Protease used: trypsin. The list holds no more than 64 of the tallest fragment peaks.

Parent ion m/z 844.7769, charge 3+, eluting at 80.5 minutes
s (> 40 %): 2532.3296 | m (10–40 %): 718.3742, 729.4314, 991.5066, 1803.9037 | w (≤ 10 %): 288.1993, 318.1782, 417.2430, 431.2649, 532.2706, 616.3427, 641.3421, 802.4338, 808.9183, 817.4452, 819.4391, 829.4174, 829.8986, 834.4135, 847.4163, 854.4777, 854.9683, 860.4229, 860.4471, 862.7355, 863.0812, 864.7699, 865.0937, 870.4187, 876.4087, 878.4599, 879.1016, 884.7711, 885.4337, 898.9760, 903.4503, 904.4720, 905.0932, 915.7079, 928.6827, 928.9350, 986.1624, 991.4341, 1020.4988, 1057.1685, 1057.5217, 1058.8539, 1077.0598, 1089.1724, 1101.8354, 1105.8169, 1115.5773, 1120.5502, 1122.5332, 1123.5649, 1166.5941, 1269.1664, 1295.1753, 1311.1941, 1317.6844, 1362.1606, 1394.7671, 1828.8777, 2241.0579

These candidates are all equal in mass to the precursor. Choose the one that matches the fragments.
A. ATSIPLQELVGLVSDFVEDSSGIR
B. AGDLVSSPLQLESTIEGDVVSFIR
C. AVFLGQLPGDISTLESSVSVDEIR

Answer: C, AVFLGQLPGDISTLESSVSVDEIR. The b and y ions that match come to 1 for A, 1 for B and 13 for C.

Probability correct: 0.99
Fragment matches: 288.1993 -> y2+ | 318.1782 -> b3+ | 417.2430 -> y3+ | 431.2649 -> b4+ | 532.2706 -> y4+ | 616.3427 -> b6+ | 718.3742 -> y6+ | 729.4314 -> b7+ | 817.4452 -> y7+ | 904.4720 -> y8+ | 991.5066 -> y9+ | 1120.5502 -> y10+ | 1394.7671 -> b14-H2O+ | 1803.9037 -> y17+ | 2532.3296 -> prec+